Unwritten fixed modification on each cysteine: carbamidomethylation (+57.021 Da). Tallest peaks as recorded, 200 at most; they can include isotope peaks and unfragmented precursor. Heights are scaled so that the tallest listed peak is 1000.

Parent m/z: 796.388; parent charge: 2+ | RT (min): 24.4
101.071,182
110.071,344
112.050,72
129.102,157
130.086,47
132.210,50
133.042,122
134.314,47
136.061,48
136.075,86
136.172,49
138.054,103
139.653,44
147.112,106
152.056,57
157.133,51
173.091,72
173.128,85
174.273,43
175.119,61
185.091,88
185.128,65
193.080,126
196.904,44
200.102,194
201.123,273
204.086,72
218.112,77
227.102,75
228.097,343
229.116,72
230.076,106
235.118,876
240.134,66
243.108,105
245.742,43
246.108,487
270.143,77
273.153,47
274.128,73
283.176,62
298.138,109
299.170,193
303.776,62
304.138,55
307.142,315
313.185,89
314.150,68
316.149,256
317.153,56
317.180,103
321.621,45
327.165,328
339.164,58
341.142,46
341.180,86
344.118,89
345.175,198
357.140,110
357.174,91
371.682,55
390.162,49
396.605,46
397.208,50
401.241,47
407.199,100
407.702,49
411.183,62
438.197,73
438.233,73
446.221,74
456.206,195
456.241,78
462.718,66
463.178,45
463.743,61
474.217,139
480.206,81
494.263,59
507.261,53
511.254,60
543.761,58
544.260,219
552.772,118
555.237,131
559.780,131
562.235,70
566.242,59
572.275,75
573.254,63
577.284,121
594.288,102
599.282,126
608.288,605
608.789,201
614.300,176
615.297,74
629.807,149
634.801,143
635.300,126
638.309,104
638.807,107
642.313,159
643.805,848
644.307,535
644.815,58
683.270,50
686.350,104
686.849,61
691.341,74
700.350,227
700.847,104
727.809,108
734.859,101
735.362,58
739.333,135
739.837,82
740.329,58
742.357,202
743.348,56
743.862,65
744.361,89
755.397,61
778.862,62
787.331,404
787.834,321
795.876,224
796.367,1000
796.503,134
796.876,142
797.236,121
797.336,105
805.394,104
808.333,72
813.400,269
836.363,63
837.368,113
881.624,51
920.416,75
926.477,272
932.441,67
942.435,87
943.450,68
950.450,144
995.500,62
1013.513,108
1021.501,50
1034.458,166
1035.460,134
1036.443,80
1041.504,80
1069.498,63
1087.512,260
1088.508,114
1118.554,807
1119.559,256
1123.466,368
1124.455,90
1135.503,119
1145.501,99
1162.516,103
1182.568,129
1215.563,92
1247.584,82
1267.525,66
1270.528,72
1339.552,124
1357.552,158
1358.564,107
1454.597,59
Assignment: SGTVEPHELHQALSS (prob. 0.99)
Monoisotopic mass: 1590.7638 Da; Intensity explained: 40%; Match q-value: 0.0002; Observed mass: 1590.761 Da; Residues whose order the peaks leave open: S1-T3, H7-E8
Assigned peaks: Q immonium = 101.071; H immonium = 110.071; y2 = 193.080; a3 = 218.112; b3-H2O = 228.097; b3 = 246.108; internal QAL = 313.185; a4 = 317.180; b4-H2O = 327.165; b4 = 345.175; a5 = 446.221; b5-H2O = 456.206; b5 = 474.217; y9 2+ = 511.254; b10 2+ = 544.260; y10 2+ = 559.780; b11-H2O 2+ = 599.282; b11 2+ = 608.288; b11 2+ 13C = 608.789; internal PHELH = 614.300; b12-H2O 2+ = 634.801; b12-H2O 2+ 13C = 635.300; y6 = 642.313; b12 2+ = 643.805; b12 2+ 13C = 644.307; b12 2+ 13C2 = 644.815; b13-H2O 2+ = 691.341; b13 2+ = 700.350; b13 2+ 13C = 700.847; b14-H2O 2+ = 734.859; b14-H2O 2+ 13C = 735.362; internal PHELHQ = 742.357; b14 2+ = 743.862; y14-NH3 2+ = 744.361; y7 = 755.397; b8 = 837.368; b9-H2O = 932.441; b9 = 950.450; y9 = 1021.501; b10-H2O = 1069.498; b10 = 1087.512; b10 13C = 1088.508; y10 = 1118.554; y10 13C = 1119.559; b11 = 1215.563; y11 = 1247.584

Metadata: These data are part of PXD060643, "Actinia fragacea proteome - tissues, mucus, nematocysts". Species sampled: Actinia fragacea. Recorded for this sample: extract: SDT buffer protein extract, trypsin digest. The proteins underwent trypsin digestion. Run on Q Exactive HF.